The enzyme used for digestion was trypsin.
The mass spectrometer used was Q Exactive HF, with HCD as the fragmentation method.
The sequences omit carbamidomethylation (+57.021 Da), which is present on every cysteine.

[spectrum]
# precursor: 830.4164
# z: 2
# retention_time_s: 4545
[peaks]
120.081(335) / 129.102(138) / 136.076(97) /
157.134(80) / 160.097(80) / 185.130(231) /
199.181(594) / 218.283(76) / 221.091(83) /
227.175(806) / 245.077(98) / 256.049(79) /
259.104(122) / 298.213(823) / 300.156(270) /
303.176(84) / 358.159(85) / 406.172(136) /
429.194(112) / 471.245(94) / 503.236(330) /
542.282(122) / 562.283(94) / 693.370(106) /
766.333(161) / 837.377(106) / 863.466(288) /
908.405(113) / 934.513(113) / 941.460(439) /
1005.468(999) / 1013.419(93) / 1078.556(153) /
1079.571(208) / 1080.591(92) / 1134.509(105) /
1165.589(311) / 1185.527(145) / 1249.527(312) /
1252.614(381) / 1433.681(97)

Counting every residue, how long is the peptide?
16 residues.

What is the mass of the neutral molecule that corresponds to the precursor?
Using (m/z − 1.00728) × 2, the mass is 1658.818 Da.

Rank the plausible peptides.
LLALDEPAAGM[+15.9949]NATEK
Confidence: almost certain

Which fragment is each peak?
1005.468 y10+, 298.213 b3+, 227.175 b2+, 199.181 a2+, 503.236 y10++, 1249.527 y12+, 300.156 int ALD, 185.130 int LA, 766.333 y7+, 129.102 y1-H2O+, 908.405 y9+, 837.377 y8+, 1134.509 y11+, 245.077 int DE, 562.283 y5+, 358.159 int LDE, 157.134 int LA-CO

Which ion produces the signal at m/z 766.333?
It is y7+ at m/z 766.333: the last 7 residues (GMNATEK), charge 1+.

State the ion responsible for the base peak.
m/z 1005.468, ion y10+, the last 10 residues (PAAGMNATEK), charge 1+.

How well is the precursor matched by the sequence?
theoretical_mz=830.4165; error=-0.2 ppm.